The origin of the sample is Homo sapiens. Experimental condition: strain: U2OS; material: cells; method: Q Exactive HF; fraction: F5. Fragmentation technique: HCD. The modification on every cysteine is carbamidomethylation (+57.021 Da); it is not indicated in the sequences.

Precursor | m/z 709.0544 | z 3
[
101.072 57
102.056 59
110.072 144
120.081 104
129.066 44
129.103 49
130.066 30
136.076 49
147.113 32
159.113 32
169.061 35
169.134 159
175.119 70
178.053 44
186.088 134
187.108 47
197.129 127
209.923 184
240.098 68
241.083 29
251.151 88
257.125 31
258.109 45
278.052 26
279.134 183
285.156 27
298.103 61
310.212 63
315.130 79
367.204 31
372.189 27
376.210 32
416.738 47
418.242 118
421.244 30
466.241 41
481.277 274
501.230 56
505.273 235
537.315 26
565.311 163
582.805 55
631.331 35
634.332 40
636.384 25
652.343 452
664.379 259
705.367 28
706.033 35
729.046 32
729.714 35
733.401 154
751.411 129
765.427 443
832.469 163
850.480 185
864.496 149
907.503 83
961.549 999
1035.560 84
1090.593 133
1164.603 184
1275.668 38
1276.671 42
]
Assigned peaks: 101.07 = immonium Q | 102.06 = immonium E | 110.07 = immonium H | 120.08 = immonium F | 159.11 = int VS-CO | 169.13 = int PV-CO | 175.12 = y1+ | 186.09 = int GQ | 187.11 = int VS | 197.13 = int PV | 240.10 = int QE-H2O | 251.15 = b2+ | 258.11 = int QE | 285.16 = int VGQ | 310.21 = int PVL | 315.13 = int GQE | 367.20 = b7-H2O++ | 372.19 = int SVGQ | 376.21 = b7++ | 416.74 = b8-H2O++ | 418.24 = y4+ | 466.24 = b4+ | 481.28 = y9++ | 505.27 = y5+ | 537.32 = a5+ | 565.31 = b5+ | 582.81 = b11++ | 631.33 = b12++ | 634.33 = y6-H2O+ | 636.38 = a6+ | 652.34 = y6+ | 664.38 = b6+ | 733.40 = b7-H2O+ | 751.41 = b7+ | 765.43 = y7+ | 832.47 = b8-H2O+ | 850.48 = b8+ | 864.50 = y8+ | 907.50 = b9+ | 961.55 = y9+ | 1035.56 = b10+ | 1090.59 = y10+ | 1164.60 = b11+ | 1275.67 = y12+ | 1276.67 = y12+ isotope
Candidates, best first: {"LHSQVVSVGQEPVLFSGSVR": 0.99}
Modified residues: none; Formula: C94H153N27O29; Monoisotopic mass: 2124.1328 Da; Error: +4.1 ppm; Share of listed intensity explained: 85%; Backbone bonds with an ion: 15 of 19; Organism: Homo sapiens; Observed mass: 2124.141 Da; Order not fixed by the main ion series: L1-H2, S3-Q4, G17-V19